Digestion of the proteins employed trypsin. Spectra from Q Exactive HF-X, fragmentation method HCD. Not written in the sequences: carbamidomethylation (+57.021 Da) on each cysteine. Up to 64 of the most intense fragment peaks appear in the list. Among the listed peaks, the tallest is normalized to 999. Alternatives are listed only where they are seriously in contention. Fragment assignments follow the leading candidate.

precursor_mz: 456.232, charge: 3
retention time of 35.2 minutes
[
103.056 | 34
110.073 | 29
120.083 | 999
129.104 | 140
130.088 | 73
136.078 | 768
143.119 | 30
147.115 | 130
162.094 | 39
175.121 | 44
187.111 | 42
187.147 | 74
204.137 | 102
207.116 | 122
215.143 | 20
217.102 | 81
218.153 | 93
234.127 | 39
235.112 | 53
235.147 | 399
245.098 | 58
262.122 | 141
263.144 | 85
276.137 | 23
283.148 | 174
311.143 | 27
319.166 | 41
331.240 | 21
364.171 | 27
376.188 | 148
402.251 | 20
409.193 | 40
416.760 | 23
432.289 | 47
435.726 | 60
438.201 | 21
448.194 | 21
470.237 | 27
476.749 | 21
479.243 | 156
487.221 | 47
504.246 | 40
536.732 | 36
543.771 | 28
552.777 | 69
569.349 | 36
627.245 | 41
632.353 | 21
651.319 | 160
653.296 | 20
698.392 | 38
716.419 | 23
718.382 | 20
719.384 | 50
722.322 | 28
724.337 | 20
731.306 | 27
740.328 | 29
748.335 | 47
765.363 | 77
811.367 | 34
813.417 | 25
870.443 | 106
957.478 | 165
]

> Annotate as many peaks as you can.
  120.083 imm. F
  136.078 imm. Y
  235.147 a2
  283.148 internal YF-CO
  957.478 y9
  479.243 y9++
  129.104 y1-H2O
  147.115 y1
  207.116 internal FS-CO
  870.443 y8
  218.153 y2
  263.144 b2
  217.102 internal FS-H2O
  187.147 internal TI-CO
  130.088 y1-NH3
  552.777 y10++
  435.726 y8++
  235.112 internal FS
  432.289 y4
  698.392 y6
  569.349 y5
  110.073 imm. H
  543.771 y10-H2O++
  470.237 y9-H2O++
  311.143 internal YF
  813.417 y7
  331.240 y3
  215.143 internal TI

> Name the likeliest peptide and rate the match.
VYFSGDEHTIAK
Estimated confidence: confident
Also possible: none

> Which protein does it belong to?
Class I SAM-dependent RNA methyltransferase (CNY62_10755, A0A1D2KLR2, Brochothrix thermosphacta), residues 37 to 48; it is shared, with other genes numbering 1.

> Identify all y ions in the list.
y1, y2, y3, y4, y5, y6, y7, y8, y9 and y10.